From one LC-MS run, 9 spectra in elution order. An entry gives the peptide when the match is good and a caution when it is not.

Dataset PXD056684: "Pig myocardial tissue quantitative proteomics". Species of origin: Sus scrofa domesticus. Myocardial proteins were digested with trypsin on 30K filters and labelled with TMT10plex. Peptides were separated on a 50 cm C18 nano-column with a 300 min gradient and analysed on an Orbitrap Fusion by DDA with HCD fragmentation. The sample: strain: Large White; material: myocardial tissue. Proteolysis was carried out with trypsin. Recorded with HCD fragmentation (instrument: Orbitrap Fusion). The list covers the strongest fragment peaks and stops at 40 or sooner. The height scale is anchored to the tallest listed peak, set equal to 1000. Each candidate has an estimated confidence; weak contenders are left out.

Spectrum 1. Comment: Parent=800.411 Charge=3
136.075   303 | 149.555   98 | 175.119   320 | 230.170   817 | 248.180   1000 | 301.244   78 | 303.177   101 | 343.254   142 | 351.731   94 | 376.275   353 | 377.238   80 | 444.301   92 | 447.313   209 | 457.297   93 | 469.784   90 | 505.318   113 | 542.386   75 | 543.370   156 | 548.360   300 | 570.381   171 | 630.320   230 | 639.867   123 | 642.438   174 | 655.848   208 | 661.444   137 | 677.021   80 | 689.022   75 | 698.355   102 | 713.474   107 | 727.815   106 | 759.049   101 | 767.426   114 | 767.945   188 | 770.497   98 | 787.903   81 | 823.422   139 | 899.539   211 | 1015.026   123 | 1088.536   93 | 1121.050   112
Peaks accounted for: 136.075 is imm Y, 175.119 is y1, 230.170 is cleaved tag, 343.254 is b1, 457.297 is b2, 469.784 is b6++, 542.386 is a3, 570.381 is b3, 655.848 is b9++, 787.903 is b11++, 823.422 is b12++, 1088.536 is y9
Shortlist: {"[TMT6plex]-LNIPRDEQDTYAINSYTR isolated at M+1": "90%"}
Matched intensity: 35%
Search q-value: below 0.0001

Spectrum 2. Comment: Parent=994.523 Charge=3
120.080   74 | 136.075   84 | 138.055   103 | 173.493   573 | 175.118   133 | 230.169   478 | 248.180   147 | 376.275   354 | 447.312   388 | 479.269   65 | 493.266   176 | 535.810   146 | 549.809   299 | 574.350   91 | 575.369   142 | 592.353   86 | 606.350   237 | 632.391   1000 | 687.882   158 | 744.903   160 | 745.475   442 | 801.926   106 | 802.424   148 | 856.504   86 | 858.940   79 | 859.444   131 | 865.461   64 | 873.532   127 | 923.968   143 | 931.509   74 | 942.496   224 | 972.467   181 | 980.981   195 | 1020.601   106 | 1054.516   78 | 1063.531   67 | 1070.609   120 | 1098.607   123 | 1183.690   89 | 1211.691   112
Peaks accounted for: 120.080 is imm F, 136.075 is imm Y, 230.169 is cleaved tag, 376.275 is y1, 447.312 is y2, 493.266 is b7++, 549.809 is b8++, 574.350 is b3, 575.369 is y3, 606.350 is b9++, 632.391 is y4, 687.882 is b10++, 744.903 is b11++, 745.475 is y5, 801.926 is b12++, 802.424 is b12++ isotope, 856.504 is y6-NH3, 858.940 is b13++, 859.444 is b13++ isotope, 873.532 is y6, 972.467 is b15-NH3++, 980.981 is b15++, 1020.601 is y7, 1054.516 is b16++, 1070.609 is a8, 1098.607 is b8, 1183.690 is a9, 1211.691 is b9
Shortlist: {"[TMT6plex]-TSRPENAIIYNNNEDFQIGQAK[TMT6plex] isolated at M+1": "99%"}
Matched intensity: 76%
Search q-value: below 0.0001

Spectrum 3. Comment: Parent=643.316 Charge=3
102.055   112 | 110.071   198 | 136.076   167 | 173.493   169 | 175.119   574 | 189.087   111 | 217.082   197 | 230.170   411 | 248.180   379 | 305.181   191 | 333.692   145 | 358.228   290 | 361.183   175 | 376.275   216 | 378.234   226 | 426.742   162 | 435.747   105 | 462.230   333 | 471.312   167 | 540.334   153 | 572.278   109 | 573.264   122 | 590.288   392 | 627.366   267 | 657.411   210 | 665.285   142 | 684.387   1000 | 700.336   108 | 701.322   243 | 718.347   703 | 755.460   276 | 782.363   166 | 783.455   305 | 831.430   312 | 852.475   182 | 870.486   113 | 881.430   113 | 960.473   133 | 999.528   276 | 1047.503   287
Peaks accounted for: 102.055 is imm E, 175.119 is y1, 189.087 is int SE-CO, 217.082 is int SE, 230.170 is cleaved tag, 358.228 is b1, 361.183 is y3, 462.230 is y4, 471.312 is b2, 540.334 is b3-H3PO4, 572.278 is y5-H2O, 573.264 is y5-NH3, 590.288 is y5, 627.366 is b4-H3PO4, 684.387 is b5-H3PO4, 700.336 is y6-H2O, 701.322 is y6-NH3, 718.347 is y6, 782.363 is b5, 783.455 is b6-H3PO4, 831.430 is y7, 870.486 is b7-H3PO4, 881.430 is b6, 960.473 is y8, 999.528 is b8-H3PO4, 1047.503 is y9
Shortlist: {"[TMT6plex]-QLS[Phospho]SGVSEIQQTADR": "90%", "[TMT6plex]-QLSS[Phospho]GVSEIQQTADR": "10%"}
Matched intensity: 72%

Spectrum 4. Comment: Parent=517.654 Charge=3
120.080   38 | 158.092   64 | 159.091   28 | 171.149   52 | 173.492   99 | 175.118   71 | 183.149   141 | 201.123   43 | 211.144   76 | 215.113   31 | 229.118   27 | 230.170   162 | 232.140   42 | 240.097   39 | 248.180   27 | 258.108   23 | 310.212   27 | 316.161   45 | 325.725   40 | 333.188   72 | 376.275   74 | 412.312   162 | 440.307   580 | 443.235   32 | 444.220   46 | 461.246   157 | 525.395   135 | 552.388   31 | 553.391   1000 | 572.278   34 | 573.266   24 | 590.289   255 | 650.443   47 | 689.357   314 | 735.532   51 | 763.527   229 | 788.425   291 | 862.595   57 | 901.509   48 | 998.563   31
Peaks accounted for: 158.092 is y1-NH3, 175.118 is y1, 183.149 is int IP-CO, 201.123 is int VE-CO, 211.144 is int IP, 215.113 is y2-NH3, 229.118 is int VE, 230.170 is cleaved tag, 232.140 is y2, 240.097 is int EQ-H2O, 258.108 is int EQ, 310.212 is int PIV, 316.161 is y3-NH3, 333.188 is y3, 412.312 is a2, 440.307 is b2, 443.235 is y4-H2O, 444.220 is y4-NH3, 461.246 is y4, 525.395 is a3, 553.391 is b3, 572.278 is y5-H2O, 573.266 is y5-NH3, 590.289 is y5, 650.443 is b4, 689.357 is y6, 735.532 is a5, 763.527 is b5, 788.425 is y7, 862.595 is b6, 901.509 is y8, 998.563 is y9
Shortlist: {"[TMT6plex]-PLIPIVVEQTGR": "99%"}
Matched intensity: 92%
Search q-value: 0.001

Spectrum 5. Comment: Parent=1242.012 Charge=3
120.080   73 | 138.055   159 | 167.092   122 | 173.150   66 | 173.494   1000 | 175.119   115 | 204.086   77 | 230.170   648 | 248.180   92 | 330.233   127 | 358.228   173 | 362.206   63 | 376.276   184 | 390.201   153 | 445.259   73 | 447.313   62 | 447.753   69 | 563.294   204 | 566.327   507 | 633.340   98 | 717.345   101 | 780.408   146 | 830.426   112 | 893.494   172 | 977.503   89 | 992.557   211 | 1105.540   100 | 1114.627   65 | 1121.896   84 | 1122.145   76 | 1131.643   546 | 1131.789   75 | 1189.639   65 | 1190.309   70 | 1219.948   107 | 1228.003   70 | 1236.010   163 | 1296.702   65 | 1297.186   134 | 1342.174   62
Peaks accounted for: 120.080 is imm F, 175.119 is y1, 230.170 is cleaved tag, 330.233 is a1, 358.228 is b1, 445.259 is b2, 563.294 is y5, 566.327 is y8++, 633.340 is b4, 780.408 is b5, 893.494 is b6, 992.557 is b7, 1114.627 is y8-NH3, 1131.643 is y8, 1236.010 is prec-NH3+++, 1296.702 is b19++
Shortlist: {"[TMT6plex]-QSTSFLVLQEILESEEK[TMT6plex]GDPNK[TMT6plex]PSGFR isolated at M+1": "90%"}
Matched intensity: 51%
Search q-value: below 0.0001

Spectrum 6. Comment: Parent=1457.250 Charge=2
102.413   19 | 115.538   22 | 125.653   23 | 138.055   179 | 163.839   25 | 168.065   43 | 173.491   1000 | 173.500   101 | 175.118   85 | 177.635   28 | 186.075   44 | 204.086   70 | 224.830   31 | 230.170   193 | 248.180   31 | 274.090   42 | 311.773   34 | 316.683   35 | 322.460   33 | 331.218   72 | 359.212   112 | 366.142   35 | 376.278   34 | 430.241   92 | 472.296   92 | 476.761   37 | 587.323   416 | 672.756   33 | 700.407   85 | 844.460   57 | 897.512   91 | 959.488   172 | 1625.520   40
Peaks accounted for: 175.118 is y1, 230.170 is cleaved tag, 331.218 is a1, 359.212 is b1, 430.241 is y4, 472.296 is b2, 587.323 is b3, 700.407 is b4, 844.460 is b6, 897.512 is y9, 959.488 is b7
Shortlist: {"[TMT6plex]-ELDLGSN[Deamidated]GLGDAGIAELC[Carbamidomethyl]PGLLSPASR isolated at M+1": "90%"}
Matched intensity: 43%

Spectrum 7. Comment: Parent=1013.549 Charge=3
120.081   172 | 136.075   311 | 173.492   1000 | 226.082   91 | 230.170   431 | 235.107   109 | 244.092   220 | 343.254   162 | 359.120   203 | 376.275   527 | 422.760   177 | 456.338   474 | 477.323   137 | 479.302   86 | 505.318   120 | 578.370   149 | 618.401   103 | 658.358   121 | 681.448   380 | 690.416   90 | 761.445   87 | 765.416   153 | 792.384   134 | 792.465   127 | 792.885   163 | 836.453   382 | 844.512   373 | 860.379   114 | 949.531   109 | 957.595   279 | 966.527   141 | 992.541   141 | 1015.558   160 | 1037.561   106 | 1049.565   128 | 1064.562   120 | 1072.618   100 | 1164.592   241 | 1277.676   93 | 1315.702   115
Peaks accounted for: 136.075 is imm Y, 230.170 is cleaved tag, 235.107 is int YA, 244.092 is int DQ, 343.254 is b1, 359.120 is int DQD, 376.275 is y1, 456.338 is b2, 477.323 is y2, 578.370 is y3, 681.448 is b4, 836.453 is y5, 844.512 is b5, 957.595 is b6, 992.541 is y7, 1049.565 is y8, 1072.618 is b7, 1164.592 is y9, 1277.676 is y10, 1315.702 is b9
Shortlist: {"[TMT6plex]-LLPQYLDQDLYAVIN[Deamidated]GGVEETTK[TMT6plex]": "99%"}
Matched intensity: 59%
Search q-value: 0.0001

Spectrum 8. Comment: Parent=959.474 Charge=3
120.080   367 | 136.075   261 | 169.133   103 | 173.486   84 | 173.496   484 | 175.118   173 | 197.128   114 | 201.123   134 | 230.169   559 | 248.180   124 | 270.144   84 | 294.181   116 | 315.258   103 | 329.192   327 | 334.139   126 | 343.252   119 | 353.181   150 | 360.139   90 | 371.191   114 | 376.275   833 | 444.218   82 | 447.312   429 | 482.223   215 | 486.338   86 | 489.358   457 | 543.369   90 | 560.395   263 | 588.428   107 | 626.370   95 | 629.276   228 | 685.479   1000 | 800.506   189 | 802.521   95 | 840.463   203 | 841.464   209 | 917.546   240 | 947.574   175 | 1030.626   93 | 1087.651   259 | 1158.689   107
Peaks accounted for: 120.080 is imm F, 136.075 is imm Y, 201.123 is b2, 230.169 is cleaved tag, 334.139 is int FAD, 376.275 is y1, 489.358 is y2, 588.428 is y3, 685.479 is y4, 800.506 is y5, 947.574 is y6
Shortlist: {"TVGM[Oxidation]VAGDEESYEVFADLFDPVIK[TMT6plex]": "90%"}
Matched intensity: 46%
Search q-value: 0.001

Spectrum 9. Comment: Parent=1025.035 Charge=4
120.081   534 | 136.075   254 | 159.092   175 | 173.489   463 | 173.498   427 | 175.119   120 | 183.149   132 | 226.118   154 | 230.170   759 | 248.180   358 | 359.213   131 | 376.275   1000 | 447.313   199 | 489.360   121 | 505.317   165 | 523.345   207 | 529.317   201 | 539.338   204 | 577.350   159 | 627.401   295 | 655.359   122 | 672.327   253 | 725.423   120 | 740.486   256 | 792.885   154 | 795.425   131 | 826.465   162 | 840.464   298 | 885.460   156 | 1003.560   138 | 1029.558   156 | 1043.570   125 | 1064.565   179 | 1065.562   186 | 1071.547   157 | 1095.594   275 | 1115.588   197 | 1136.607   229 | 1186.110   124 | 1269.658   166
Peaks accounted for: 175.119 is y1, 230.170 is cleaved tag, 627.401 is b5, 740.486 is b6, 885.460 is y7, 1029.558 is b8, 1095.594 is y9, 1269.658 is y11
Shortlist: {"[TMT6plex]-VAAGVLC[Carbamidomethyl]ELAQDK[TMT6plex]EAADAIDAEGASSPLMELLHSR isolated at M+1": "60%", "another sequence or form": "40%"}